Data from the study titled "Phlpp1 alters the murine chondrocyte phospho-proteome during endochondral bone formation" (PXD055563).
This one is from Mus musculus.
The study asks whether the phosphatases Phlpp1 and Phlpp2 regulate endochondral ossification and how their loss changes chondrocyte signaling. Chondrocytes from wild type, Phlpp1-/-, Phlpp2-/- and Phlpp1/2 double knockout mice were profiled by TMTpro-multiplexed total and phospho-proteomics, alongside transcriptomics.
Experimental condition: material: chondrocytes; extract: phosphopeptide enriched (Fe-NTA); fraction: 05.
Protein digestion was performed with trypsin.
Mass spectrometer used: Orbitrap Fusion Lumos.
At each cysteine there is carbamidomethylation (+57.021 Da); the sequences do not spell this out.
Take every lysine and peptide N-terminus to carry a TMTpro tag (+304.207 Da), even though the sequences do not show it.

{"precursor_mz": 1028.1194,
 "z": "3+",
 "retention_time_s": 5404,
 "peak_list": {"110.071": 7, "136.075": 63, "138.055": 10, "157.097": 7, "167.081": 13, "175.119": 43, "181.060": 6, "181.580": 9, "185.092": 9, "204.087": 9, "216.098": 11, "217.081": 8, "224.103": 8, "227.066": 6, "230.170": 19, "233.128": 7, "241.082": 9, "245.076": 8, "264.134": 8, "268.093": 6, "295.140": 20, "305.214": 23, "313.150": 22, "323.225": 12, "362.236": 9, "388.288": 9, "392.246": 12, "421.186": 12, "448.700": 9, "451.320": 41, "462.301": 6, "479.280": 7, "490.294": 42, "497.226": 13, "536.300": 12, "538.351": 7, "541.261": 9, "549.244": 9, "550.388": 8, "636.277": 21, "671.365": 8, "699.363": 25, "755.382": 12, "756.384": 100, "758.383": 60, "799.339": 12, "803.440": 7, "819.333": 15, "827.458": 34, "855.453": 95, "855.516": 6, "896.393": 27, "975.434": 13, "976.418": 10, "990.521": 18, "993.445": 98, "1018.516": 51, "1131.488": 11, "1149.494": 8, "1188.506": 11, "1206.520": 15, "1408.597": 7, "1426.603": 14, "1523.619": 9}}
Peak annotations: 175.119 y1 +R; 421.186 y3 +MD; 549.244 y4 +Q; 636.277 y5 +S; 799.339 y6 +Y; 896.393 y7 +P; 448.700 y7++; 993.445 y8 +P; 497.226 y8++; 392.246 b1 +S; 479.280 b2 +S; 536.300 b3 +G; 699.363 b4 +Y; 756.384 b5 +G; 855.453 b6 +V; 1018.516 b7 +Y; 975.434 y8-H2O; 976.418 y8-NH3; 1149.494 y10-H3PO4; 1206.520 y11-H3PO4; 1426.603 y13-H3PO4; 671.365 a4; 827.458 a6; 990.521 a7; 157.097 internal GV; 167.081 internal PS-H2O; 185.092 internal PS; 216.098 internal SQ; 295.140 internal PSQ-H2O; 313.150 internal PSQ; 136.075 imm Y; 305.214 tag ion
Candidate sequences:
1) SSGYGVYPSQLNGYGSS[Phospho]PPYSQMDR via the M+1 peak [tentative, 60%]
2) SSGYGVYPSQLNGYGS[Phospho]SPPYSQMDR via the M+1 peak [doubtful, 15%]
3) SSGYGVYPS[Phospho]QLN[Deamidated]GYGSSPPYSQMDR [doubtful, 10%]
Protein match: Epidermal growth factor receptor kinase substrate 8 (Eps8, Q08509)
Position in protein: 9-33
Species: Mus musculus
Observed mass: 3081.336 Da (M+1 peak)